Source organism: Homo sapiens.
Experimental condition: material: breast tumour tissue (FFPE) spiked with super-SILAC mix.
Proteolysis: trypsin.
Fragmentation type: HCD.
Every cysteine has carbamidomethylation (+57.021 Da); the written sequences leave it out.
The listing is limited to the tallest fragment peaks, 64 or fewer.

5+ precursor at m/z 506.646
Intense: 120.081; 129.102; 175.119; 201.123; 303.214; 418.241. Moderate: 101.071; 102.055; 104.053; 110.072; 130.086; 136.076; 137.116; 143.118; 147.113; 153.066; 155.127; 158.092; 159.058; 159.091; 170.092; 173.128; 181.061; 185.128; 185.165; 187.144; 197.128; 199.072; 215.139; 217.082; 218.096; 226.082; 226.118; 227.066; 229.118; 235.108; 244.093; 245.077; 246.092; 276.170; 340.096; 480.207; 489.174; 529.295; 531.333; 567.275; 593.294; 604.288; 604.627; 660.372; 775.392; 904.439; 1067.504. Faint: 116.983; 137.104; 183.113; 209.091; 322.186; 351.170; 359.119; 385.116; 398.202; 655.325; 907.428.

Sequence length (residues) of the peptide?
The peptide has 20 residues.

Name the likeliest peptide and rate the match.
NMQDLVEDFKNKYEDEIN[Deamidated]KR
ID confidence: almost certain, 99%

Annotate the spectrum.
* 101.071 = imm(Q)
* 102.055 = imm(E)
* 104.053 = imm(M)
* 120.081 = imm(F)
* 136.076 = imm(Y)
* 158.092 = y1-NH3
* 175.119 = y1
* 201.123 = int DL-CO
* 217.082 = int ED-CO
* 218.096 = a2
* 227.066 = int ED-H2O
* 229.118 = int DL
* 244.093 = int QD
* 245.077 = int ED
* 246.092 = b2
* 276.170 = int FK
* 303.214 = y2
* 418.241 = y3
* 489.174 = b4
* 531.333 = y4
* 567.275 = y13(3+)
* 655.325 = y10(2+)
* 660.372 = y5
* 775.392 = y6
* 904.439 = y7
* 1067.504 = y8

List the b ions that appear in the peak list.
b2 and b4.

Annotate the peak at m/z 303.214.
The peak at m/z 303.214 belongs to y2, i.e. the last 2 residues (KR), charge 1+.

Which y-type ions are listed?
y1, y2, y3, y4, y5, y6, y7, y8, y10 and y13.